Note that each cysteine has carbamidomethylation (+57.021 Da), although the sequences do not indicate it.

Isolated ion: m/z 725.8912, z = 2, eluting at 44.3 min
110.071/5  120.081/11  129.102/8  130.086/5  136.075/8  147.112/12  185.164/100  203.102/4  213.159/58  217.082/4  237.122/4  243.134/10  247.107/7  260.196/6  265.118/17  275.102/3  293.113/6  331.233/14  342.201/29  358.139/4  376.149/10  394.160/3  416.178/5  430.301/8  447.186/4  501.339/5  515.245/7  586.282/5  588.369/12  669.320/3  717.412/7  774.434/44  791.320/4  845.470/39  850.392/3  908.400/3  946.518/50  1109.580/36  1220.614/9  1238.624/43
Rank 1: VIEYTAGESAVAIK (0.99)
Modified residues: none
Elemental formula: C65H107N15O22
Observed mass: 1449.768 Da
Order not fixed by the main ion series: V1-I2
Explained peaks:
129.102,y1-H2O
130.086,y1-NH3
136.075,imm Y
147.112,y1
185.164,a2
213.159,b2
217.082,int. ES
237.122,int. YT-CO
243.134,int. IE
247.107,int. YT-H2O
260.196,y2
265.118,int. YT
275.102,int. EY-H2O
293.113,int. EY
331.233,y3
342.201,b3
376.149,int. EYT-H2O
394.160,int. EYT
430.301,y4
501.339,y5
588.369,y6
717.412,y7
774.434,y8
845.470,y9
946.518,y10
1109.580,y11
1220.614,y12-H2O
1238.624,y12

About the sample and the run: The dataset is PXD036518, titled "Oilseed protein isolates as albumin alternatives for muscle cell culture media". Sample conditions: organism: Brassica napus; material: rapeseed protein isolate; extract: alkaline extraction, acid precipitation, soluble at pH 7.2, ultrafiltration 3 kDa. Digestion was done with trypsin. Spectra were recorded on Orbitrap Exploris 480 using HCD fragmentation.